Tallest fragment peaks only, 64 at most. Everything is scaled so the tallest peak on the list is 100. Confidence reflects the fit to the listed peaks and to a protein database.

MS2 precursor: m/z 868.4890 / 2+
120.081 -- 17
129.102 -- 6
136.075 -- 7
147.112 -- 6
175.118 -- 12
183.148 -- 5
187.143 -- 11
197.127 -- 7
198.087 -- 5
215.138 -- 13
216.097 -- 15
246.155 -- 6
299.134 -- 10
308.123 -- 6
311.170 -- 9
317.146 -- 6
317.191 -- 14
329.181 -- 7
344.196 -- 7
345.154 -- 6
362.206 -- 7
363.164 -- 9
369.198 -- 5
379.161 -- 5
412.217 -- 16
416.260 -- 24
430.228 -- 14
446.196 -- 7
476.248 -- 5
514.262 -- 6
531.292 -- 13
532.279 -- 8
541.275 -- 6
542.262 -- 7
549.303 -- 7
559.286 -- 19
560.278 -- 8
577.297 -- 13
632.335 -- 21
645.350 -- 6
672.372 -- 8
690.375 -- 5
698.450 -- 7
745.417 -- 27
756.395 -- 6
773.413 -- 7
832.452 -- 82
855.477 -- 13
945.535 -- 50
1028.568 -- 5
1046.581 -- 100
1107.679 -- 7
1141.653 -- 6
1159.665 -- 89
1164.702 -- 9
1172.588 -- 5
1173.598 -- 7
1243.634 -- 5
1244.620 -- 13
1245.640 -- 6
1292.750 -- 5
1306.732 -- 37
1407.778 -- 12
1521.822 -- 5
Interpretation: LTNTFLTLSLTDVAAR (highly likely)
Error: +6.8 ppm
Cleavages seen: 14 of 15
Species: Nasonia vitripennis
Residues whose order the peaks leave open: L1-T2
What each peak is:
120.081 → imm. F
175.118 → y(1)
187.143 → a(2)
197.127 → b(2)-H2O
198.087 → int TN-H2O
215.138 → b(2)
216.097 → int TN
246.155 → y(2)
299.134 → int TNT-H2O
311.170 → b(3)-H2O
317.146 → int TNT
317.191 → y(3)
329.181 → b(3)
344.196 → int TFL-H2O
345.154 → int NTF-H2O
362.206 → int TFL
363.164 → int NTF
412.217 → b(4)-H2O
416.260 → y(4)
430.228 → b(4)
476.248 → int NTFL
514.262 → y(5)-NH3
531.292 → y(5)
549.303 → a(5)
559.286 → b(5)-H2O
577.297 → b(5)
632.335 → y(6)
645.350 → y(12)-NH3++
672.372 → b(6)-H2O
690.375 → b(6)
745.417 → y(7)
773.413 → b(7)-H2O
832.452 → y(8)
945.535 → y(9)
1028.568 → y(10)-H2O
1046.581 → y(10)
1141.653 → y(11)-H2O
1159.665 → y(11)
1306.732 → y(12)
1407.778 → y(13)
1521.822 → y(14)

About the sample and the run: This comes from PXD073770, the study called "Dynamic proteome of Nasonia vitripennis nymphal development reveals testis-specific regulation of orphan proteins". Sampled organism(s): Nasonia vitripennis. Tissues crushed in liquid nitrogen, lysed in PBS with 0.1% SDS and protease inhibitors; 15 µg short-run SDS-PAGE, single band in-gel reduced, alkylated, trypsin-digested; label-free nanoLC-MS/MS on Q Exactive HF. Digestion enzyme: trypsin. Instrument used: Q Exactive HF.